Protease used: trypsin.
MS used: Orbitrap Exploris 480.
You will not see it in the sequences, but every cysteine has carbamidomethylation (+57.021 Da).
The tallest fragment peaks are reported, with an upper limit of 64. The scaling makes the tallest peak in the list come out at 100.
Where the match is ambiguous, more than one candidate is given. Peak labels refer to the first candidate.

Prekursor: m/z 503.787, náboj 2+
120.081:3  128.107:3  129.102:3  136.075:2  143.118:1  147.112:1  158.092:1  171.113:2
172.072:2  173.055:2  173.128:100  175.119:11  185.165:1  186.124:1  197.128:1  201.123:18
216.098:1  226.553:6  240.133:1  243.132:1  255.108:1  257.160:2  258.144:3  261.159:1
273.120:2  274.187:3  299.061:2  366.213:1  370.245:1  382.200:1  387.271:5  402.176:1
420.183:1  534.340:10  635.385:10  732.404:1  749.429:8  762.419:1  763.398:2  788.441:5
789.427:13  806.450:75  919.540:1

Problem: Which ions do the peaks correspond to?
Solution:
y1 +R	175.119
y2 +V	274.187
y3 +L	387.271
y4 +F	534.340
y5 +T	635.385
y6 +N	749.429
y7 +G	806.450
y8 +L	919.540
b2 +SL	201.123
b3 +G	258.144
y1-NH3	158.092
y2-NH3	257.160
y3-NH3	370.245
y6-NH3	732.404
y6-H2O++	366.213
y7-H2O	788.441
y7-NH3	789.427
b3-H2O	240.133
a2	173.128
int(LG-CO)	143.118
int(LG)	171.113
int(GN)	172.072
int(NT)	216.098
int(GNT-H2O)	255.108
int(FL)	261.159
int(GNT)	273.120
imm. F	120.081

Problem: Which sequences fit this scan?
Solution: {"SLGNTFLVR": "confident, 99%"}

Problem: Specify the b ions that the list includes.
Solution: b2 and b3.

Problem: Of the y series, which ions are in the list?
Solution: y1, y2, y3, y4, y5, y6, y7 and y8.

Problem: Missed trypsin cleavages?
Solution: Missed cleavages: none.